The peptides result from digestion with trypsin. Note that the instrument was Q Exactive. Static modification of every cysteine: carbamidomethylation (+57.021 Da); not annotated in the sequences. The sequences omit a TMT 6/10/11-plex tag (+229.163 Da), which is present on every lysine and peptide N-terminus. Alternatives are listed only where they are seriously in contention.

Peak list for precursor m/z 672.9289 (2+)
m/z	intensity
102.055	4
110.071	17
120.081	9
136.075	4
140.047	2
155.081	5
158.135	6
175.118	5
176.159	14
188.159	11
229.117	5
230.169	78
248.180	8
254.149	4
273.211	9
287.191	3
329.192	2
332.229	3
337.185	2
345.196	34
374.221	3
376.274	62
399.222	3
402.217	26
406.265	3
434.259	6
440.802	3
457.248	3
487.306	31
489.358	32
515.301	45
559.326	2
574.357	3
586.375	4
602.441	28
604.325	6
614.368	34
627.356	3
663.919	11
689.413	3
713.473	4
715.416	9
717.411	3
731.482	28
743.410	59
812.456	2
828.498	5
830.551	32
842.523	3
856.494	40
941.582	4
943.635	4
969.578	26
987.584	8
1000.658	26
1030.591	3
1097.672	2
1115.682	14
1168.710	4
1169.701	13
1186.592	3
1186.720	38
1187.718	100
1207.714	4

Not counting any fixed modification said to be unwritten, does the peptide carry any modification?
Negative.

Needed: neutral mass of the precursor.
Evaluating 2 × (m/z − 1.00728) gives 1343.843 Da.

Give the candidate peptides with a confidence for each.
DGIVELLK (confidence 99%)

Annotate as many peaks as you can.
376.274	y1
489.358	y2
602.441	y3
731.482	y4
830.551	y5
943.635	y6
1000.658	y7
345.196	b1
402.217	b2
515.301	b3
614.368	b4
743.410	b5
856.494	b6
969.578	b7
713.473	y4-18
374.221	a2
487.306	a3
586.375	a4
715.416	a5
828.498	a6
941.582	a7
663.919	precursor-18(2+)
229.117	int(VE)
399.222	int(GIVE)
102.055	E immonium
230.169	whole tag

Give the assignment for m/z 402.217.
m/z 402.217 = b2; the first 2 residues (DG), charge 1+.

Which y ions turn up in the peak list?
y1, y2, y3, y4, y5, y6 and y7.

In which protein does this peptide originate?
Uncharacterized protein (NEMVEDRAFT_v1g177548, A7RGF6), residues 667 to 674.